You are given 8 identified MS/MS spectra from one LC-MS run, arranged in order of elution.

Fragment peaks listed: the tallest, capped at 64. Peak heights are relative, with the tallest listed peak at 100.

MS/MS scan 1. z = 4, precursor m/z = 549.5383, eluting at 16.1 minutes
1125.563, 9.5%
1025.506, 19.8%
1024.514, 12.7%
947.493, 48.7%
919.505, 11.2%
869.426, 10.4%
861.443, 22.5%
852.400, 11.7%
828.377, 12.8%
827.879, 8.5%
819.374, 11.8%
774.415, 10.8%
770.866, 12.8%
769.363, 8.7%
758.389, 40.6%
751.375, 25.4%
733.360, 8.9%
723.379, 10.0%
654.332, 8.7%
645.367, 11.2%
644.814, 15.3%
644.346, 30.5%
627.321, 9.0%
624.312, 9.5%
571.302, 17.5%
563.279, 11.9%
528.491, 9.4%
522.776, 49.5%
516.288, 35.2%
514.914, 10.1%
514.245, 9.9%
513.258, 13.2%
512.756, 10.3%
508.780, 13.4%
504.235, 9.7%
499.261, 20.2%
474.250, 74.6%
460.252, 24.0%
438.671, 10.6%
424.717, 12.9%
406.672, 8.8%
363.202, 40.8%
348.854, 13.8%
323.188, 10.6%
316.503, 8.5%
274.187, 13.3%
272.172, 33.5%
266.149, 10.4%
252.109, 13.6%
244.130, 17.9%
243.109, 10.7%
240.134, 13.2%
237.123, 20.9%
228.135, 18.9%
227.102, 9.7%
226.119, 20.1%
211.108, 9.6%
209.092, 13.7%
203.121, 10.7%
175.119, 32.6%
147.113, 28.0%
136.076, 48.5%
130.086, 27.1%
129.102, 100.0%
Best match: VQEKQ[Deamidated]HPVPPPAQNQNQVR
Assignment confidence: very strong, 98%
Modified residues: deamidation on Q5
Molecular formula: C94H151N31O30
Bonds covered: 11 of 18
Protein match: Zyxin (ZYX, Q15942)
Neutral mass: 2194.124 Da
Matched peaks: y1 175.12; b2-NH3 211.11; b2 228.14; int. PPA 266.15; y2 274.19; b8³⁺ 316.50; b9³⁺ 348.85; int. PPPA 363.20; b7²⁺ 424.72; b8²⁺ 474.25; y4-NH3 499.26; y4 516.29; b9²⁺ 522.78; b10²⁺ 571.30; y5-NH3 627.32; y5 644.35; a6 723.38; b6-H2O 733.36; b6 751.38; y6 758.39; y7-NH3 869.43; b8 947.49

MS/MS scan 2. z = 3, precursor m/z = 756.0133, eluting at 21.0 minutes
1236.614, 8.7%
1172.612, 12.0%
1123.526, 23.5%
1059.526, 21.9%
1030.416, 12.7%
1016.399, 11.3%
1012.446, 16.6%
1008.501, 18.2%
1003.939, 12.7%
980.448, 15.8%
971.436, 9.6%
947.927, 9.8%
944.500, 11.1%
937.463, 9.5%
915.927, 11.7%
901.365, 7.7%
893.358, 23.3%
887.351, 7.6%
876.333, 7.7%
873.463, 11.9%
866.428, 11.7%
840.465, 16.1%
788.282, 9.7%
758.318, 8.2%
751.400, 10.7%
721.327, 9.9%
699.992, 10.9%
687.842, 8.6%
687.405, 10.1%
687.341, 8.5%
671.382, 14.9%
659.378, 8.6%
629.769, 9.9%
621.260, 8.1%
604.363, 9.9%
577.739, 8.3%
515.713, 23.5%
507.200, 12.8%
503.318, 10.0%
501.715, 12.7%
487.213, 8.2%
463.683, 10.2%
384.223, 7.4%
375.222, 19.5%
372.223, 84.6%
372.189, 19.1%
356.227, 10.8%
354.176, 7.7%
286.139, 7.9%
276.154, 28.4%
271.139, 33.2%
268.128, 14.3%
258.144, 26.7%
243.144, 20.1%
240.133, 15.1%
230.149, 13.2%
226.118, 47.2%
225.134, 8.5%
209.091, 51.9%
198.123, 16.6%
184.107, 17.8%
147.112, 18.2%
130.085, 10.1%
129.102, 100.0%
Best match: NKEDQYDHLDAADM[Oxidation]TKVEK
Assignment confidence: very strong, 99%
Modified residues: oxidation on M14
Molecular formula: C94H148N26O37S
Bonds covered: 15 of 18
Protein match: Heat shock 70 kDa protein 4 (HSPA4, P34932)
Neutral mass: 2265.018 Da
Matched peaks: y1-H2O 129.10; y1-NH3 130.09; y1 147.11; b2-H2O 225.13; b2-NH3 226.12; int. TK 230.15; b2 243.14; y2-H2O 258.14; y2 276.15; b3-H2O 354.18; b3 372.19; y3 375.22; b4 487.21; y4 503.32; b8-NH3²⁺ 507.20; b8²⁺ 515.71; y5 604.36; b10-NH3²⁺ 621.26; b10²⁺ 629.77; y12²⁺ 687.34; y6-CH4SO 687.41; y12²⁺+i 687.84; y6 751.40; b13²⁺ 758.32; y7 866.43; y8-CH4SO 873.46; b7-NH3 876.33; b7 893.36; y16-CH4SO²⁺ 915.93; y8 937.46; y9-CH4SO 944.50; y16²⁺ 947.93; y17-CH4SO²⁺ 980.45; y17-NH3²⁺ 1003.94; y9 1008.50; y17²⁺ 1012.45; b8 1030.42; y10-CH4SO 1059.53; y10 1123.53; y11-CH4SO 1172.61; y11 1236.61

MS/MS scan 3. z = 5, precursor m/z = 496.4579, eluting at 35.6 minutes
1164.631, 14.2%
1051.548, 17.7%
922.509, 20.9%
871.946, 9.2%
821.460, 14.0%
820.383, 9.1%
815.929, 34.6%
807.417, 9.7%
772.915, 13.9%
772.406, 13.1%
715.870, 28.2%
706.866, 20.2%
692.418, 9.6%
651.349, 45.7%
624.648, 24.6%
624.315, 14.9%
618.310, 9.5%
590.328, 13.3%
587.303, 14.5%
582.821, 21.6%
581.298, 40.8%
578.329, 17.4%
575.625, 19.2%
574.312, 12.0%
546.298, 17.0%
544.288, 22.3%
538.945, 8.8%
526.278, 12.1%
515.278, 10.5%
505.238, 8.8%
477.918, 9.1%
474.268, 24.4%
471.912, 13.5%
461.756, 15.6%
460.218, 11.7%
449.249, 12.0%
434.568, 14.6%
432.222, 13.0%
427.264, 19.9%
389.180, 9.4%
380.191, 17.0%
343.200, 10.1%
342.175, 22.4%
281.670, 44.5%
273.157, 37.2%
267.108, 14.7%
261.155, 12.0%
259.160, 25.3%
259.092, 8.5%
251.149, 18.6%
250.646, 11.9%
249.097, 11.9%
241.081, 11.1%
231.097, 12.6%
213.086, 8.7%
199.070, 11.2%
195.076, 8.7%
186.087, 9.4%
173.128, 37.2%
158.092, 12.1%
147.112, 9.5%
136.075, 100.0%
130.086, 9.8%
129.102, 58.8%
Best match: LKNAYEESLEHLETFKRENK
Assignment confidence: very strong, 99%
Modified residues: none
Molecular formula: C109H172N30O36
Bonds covered: 14 of 19
Neutral mass: 2477.253 Da
Matched peaks: y1-H2O 129.10; y1-NH3 130.09; immonium Y 136.08; y1 147.11; int. NA-CO 158.09; int. NA 186.09; int. ET-H2O 213.09; int. ET 231.10; int. EE-H2O 241.08; int. EH-H2O 249.10; int. HL 251.15; int. EE 259.09; y2 261.16; int. EH 267.11; int. LEH 380.19; b4 427.26; y10³⁺ 434.57; y7²⁺ 461.76; y12³⁺ 515.28; y8²⁺ 526.28; y13³⁺ 544.29; y4 546.30; y9-NH3²⁺ 574.31; y9²⁺ 582.82; y14³⁺ 587.30; b5 590.33; y10²⁺ 651.35; y11-H2O²⁺ 706.87; y11²⁺ 715.87; y12²⁺ 772.41; y12²⁺+i 772.92; y13-NH3²⁺ 807.42; y13²⁺ 815.93; y6 821.46; y7 922.51; y8 1051.55; y9 1164.63

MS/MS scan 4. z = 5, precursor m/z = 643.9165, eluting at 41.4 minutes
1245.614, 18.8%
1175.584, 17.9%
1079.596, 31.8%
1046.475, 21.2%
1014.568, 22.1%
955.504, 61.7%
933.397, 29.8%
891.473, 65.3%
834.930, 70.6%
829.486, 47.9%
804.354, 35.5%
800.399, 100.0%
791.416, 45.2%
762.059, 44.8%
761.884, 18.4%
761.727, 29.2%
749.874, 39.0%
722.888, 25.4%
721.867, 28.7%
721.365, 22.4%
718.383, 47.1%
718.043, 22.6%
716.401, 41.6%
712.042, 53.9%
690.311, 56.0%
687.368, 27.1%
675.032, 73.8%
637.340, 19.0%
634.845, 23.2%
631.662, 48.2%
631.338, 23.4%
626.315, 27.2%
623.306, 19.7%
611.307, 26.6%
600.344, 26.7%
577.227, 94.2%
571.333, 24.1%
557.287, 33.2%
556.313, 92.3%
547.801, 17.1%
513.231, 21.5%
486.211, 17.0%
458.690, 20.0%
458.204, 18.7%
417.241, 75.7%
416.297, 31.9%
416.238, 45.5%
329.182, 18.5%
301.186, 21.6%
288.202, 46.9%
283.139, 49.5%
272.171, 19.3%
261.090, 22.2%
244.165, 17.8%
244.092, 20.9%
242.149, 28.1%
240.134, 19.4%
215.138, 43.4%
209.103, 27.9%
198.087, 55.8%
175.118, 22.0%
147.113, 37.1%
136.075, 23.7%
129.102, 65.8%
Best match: KM[Oxidation]EGDLNEMEIQLSHANRMAAEAQKQVK
Assignment confidence: strong, 90%
Modified residues: oxidation on M2
Molecular formula: C132H223N41O46S3
Bonds covered: 13 of 27
Neutral mass: 3214.546 Da
Matched peaks: y1-H2O 129.10; y1 147.11; int. QLS 329.18; b8-NH3²⁺ 458.69; b5-CH4SO 513.23; b5 577.23; b6-CH4SO 626.32; y17³⁺ 637.34; y18³⁺ 675.03; y12²⁺ 687.37; b6 690.31; y19³⁺ 718.04; y19³⁺+i 718.38; y13²⁺ 722.89; y20³⁺ 761.73; y20³⁺+i 762.06; y14²⁺ 791.42; b7 804.35; y15²⁺ 834.93; y16²⁺ 891.47; b8 933.40; y17²⁺ 955.50

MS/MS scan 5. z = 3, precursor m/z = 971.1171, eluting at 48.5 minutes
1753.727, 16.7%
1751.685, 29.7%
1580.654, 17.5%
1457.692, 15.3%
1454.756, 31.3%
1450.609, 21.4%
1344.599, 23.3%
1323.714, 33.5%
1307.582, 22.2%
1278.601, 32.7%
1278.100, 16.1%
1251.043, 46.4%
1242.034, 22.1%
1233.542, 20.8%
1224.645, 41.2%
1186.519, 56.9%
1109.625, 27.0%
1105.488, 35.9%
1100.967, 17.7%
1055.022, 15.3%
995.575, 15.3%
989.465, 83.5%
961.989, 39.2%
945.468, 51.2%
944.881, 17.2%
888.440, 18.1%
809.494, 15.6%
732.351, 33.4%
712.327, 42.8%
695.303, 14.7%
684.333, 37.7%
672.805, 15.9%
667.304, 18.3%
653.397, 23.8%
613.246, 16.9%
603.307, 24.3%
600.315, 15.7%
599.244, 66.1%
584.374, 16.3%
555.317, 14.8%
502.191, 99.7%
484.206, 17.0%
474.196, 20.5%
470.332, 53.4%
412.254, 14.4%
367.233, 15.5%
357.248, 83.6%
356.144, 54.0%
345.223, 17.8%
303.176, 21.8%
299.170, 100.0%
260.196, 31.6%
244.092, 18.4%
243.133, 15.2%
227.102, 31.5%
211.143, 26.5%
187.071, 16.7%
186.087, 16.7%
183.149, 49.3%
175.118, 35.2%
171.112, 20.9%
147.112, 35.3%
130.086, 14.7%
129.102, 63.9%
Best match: LGQLEGLLQAHGDEGC[Carbamidomethyl]GAC[Carbamidomethyl]GGVQ[Deamidated]EELGR
Assignment confidence: very strong, 99%
Modified residues: carbamidomethylation on C16, carbamidomethylation on C19 and deamidation on Q23
Molecular formula: C118H191N37O45S2
Bonds covered: 15 of 27
Protein match: EMILIN-1 (EMILIN1, Q9Y6C2)
Neutral mass: 2910.329 Da
Matched peaks: b2 171.11; y1 175.12; b3 299.17; y3 345.22; b4 412.25; y5 603.31; y6 732.35; y8 888.44; y18²⁺ 944.88; y9 945.47; y21²⁺ 1100.97; y10 1105.49; y12 1233.54; y24-NH3²⁺ 1242.03; y14 1450.61; y17 1751.69

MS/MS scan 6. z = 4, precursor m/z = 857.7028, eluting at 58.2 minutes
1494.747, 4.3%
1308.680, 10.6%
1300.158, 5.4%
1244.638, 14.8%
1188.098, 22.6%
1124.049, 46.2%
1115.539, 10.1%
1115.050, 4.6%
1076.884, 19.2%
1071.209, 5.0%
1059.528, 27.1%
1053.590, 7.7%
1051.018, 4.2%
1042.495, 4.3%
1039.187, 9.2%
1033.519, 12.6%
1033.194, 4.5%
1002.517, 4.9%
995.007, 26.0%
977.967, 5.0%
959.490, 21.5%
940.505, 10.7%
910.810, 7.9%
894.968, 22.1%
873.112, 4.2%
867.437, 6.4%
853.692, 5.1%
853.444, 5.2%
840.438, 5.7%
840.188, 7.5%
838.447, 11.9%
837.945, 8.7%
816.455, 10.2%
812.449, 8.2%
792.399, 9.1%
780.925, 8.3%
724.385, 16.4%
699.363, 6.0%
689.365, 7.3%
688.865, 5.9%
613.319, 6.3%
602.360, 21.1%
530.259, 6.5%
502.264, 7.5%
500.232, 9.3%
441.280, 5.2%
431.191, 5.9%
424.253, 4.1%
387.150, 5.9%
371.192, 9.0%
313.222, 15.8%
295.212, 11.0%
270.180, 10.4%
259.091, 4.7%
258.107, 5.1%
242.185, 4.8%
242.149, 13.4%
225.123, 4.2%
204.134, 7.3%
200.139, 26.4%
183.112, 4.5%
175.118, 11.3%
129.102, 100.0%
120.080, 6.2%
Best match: AKLQEEIQLKEEAENNLAAFRADVDAATLAR
Assignment confidence: very strong, 99%
Modified residues: none
Molecular formula: C147H243N43O51
Bonds covered: 20 of 30
Protein match: Desmin (DES, P17661)
Neutral mass: 3426.782 Da
Matched peaks: immonium F 120.08; y1 175.12; b2-NH3 183.11; b2 200.14; int. LQ 242.15; int. KL 242.19; int. QE 258.11; int. EE 259.09; b3-H2O 295.21; b3 313.22; int. LQE 371.19; int. QEE 387.15; b4-NH3 424.25; b4 441.28; int. LQEE 500.23; y6 602.36; y13²⁺ 688.87; y13²⁺+i 689.37; b6 699.36; y14²⁺ 724.39; y15²⁺ 780.93; y22³⁺ 792.40; b7 812.45; y8 816.46; y16²⁺ 837.95; y16²⁺+i 838.45; precursor-NH3⁴⁺ 853.44; precursor-NH3⁴⁺+i 853.69; y17²⁺ 894.97; b8 940.51; y18²⁺ 959.49; y19²⁺ 995.01; y10 1002.52; y28³⁺ 1039.19; y20-NH3²⁺ 1051.02; b9 1053.59; y20²⁺ 1059.53; y29³⁺ 1076.88; y21-H2O²⁺ 1115.05; y21-NH3²⁺ 1115.54; y21²⁺ 1124.05; y22²⁺ 1188.10; y23²⁺ 1244.64; y24-NH3²⁺ 1300.16

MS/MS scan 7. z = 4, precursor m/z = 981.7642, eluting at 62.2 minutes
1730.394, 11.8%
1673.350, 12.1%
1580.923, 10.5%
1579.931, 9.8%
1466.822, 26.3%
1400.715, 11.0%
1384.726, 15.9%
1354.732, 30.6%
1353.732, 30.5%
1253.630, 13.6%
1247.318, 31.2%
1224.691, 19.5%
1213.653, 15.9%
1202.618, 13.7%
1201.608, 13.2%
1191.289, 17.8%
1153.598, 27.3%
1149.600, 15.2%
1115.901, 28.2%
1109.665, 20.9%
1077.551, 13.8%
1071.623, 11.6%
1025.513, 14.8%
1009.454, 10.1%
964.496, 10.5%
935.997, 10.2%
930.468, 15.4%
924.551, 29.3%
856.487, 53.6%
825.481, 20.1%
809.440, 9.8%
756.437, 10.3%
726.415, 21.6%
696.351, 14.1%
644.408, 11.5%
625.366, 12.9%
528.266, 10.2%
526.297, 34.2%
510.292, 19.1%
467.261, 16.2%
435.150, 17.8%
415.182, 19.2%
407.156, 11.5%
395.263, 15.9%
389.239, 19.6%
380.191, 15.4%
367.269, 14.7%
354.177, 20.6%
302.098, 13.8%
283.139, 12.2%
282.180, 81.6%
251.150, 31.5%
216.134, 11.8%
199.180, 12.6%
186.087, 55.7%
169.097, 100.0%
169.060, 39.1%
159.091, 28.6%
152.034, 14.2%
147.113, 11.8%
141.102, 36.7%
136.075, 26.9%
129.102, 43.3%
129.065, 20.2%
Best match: GQPAIIDGELYNEVKVEESSWLIEDGKVVTVHLEK
Assignment confidence: strong, 90%
Modified residues: none
Molecular formula: C176H279N43O58
Bonds covered: 15 of 34
Protein match: Nuclear migration protein nudC (NUDC, Q9Y266)
Neutral mass: 3923.028 Da
Matched peaks: y1-H2O 129.10; immonium Y 136.08; y1 147.11; immonium W 159.09; b2-NH3 169.06; b2 186.09; int. PAI 282.18; b3 283.14; int. DGE 302.10; b4 354.18; int. HLE 380.19; y3 389.24; int. PAII 395.26; int. YNE 407.16; int. IDGE 415.18; b5 467.26; int. PAIID 510.29; y4 526.30; y5 625.37; y6 726.42; y7 825.48; y8 924.55; y10 1109.67; y11 1224.69; y12 1353.73; y12+i 1354.73; y13 1466.82

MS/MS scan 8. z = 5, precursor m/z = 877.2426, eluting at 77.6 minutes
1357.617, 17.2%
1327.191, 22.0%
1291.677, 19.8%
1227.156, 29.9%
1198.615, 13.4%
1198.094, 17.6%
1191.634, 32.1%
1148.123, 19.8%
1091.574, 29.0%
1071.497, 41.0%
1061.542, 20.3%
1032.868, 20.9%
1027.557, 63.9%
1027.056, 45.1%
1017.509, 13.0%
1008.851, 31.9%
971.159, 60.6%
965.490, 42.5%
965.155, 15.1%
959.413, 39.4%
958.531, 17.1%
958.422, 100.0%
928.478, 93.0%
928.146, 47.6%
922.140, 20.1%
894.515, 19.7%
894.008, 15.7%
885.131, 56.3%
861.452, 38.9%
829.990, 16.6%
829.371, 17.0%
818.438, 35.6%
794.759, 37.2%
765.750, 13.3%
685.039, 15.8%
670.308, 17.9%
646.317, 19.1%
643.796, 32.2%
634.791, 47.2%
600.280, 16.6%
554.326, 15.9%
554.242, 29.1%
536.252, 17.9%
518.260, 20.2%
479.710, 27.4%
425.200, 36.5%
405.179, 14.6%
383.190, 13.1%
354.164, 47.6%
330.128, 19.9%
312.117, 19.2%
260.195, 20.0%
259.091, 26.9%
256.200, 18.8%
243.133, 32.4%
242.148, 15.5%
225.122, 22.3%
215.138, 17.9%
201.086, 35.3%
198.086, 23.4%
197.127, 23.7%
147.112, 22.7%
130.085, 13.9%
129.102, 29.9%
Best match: QLEAEKMELQSALEEAEASLEHEEGKILRAQLEFNQIK
Assignment confidence: strong, 90%
Modified residues: none
Molecular formula: C189H309N51O66S
Bonds covered: 16 of 37
Protein match: Myosin-7 (MYH7, P12883)
Neutral mass: 4381.177 Da
Matched peaks: y1-H2O 129.10; y1-NH3 130.09; y1 147.11; int. EA 201.09; int. LE-CO 215.14; b2-NH3 225.12; b2 242.15; int. LE 243.13; int. EE 259.09; y2 260.20; int. EAE-H2O 312.12; int. EAE 330.13; b3-NH3 354.16; b4-NH3 425.20; int. QLEF 518.26; b5-NH3 554.24; y17³⁺ 685.04; y19³⁺ 765.75; y20³⁺ 794.76; y21³⁺ 818.44; y22³⁺ 861.45; y23³⁺ 885.13; y15²⁺ 894.01; y15²⁺+i 894.52; y24³⁺ 928.15; y24³⁺+i 928.48; y16²⁺ 958.53; y25³⁺ 971.16; y26³⁺ 1008.85; y17²⁺ 1027.06; y17²⁺+i 1027.56; y28³⁺ 1061.54; y18²⁺ 1091.57; y19²⁺ 1148.12; y20²⁺ 1191.63; y21²⁺ 1227.16; y22²⁺ 1291.68; y23²⁺ 1327.19

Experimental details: The sample comes from Homo sapiens. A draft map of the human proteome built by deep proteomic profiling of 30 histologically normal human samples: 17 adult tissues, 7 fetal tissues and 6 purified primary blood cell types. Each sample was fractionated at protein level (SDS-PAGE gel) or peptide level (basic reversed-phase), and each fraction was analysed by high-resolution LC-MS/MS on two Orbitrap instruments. Conditions of this sample: clinical group: histologically normal; time: fetal; material: heart; extract: basic reversed-phase peptide fractionation; method: basic reversed-phase fractionation, LTQ Orbitrap Elite; fraction: 03. The digestion used trypsin. Peptides were fragmented with HCD.